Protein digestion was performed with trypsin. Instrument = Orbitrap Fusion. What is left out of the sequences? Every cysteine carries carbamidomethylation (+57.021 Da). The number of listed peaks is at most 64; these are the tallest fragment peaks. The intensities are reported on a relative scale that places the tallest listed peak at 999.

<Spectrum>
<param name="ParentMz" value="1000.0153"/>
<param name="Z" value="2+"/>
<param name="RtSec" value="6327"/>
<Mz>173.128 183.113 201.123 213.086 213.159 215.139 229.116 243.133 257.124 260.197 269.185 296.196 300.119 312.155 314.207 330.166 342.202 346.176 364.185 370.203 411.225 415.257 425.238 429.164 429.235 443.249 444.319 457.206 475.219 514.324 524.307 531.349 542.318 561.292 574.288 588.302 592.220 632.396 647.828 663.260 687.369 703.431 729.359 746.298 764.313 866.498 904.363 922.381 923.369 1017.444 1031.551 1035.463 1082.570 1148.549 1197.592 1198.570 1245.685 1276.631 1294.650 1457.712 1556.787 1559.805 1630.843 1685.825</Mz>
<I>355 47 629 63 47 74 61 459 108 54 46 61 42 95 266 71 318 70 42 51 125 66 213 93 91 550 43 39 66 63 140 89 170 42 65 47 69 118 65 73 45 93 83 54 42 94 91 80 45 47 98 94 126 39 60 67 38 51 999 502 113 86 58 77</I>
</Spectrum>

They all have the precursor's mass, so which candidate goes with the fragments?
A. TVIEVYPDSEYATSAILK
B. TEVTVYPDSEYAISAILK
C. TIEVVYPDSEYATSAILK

A.

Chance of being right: 0.99
Annotated peaks:
173.128  a2
183.113  b2-H2O
201.123  b2
213.086  internal PD
213.159  internal VI
215.139  internal IE-CO
229.116  internal EV
243.133  internal IE
260.197  y2
296.196  b3-H2O
300.119  internal PDS
314.207  b3
342.202  internal VIE
415.257  a4
425.238  b4-H2O
429.164  internal PDSE
443.249  b4
444.319  y4
475.219  internal VYPD
514.324  y5-NH3
524.307  b5-H2O
531.349  y5
542.318  b5
592.220  internal PDSEY
632.396  y6
647.828  y12 2+
663.260  internal PDSEYA
687.369  b6-H2O
703.431  y7
729.359  y13 2+
866.498  y8
1082.570  y10
1197.592  y11
1276.631  y12-H2O
1294.650  y12
1457.712  y13
1556.787  y14
1685.825  y15
Looks chimeric with: AGQIAGGAETIGGPFELVNAK [z=2] - b3 257.124, y10 1031.551, y12 1245.685, y16 1559.805, y17 1630.843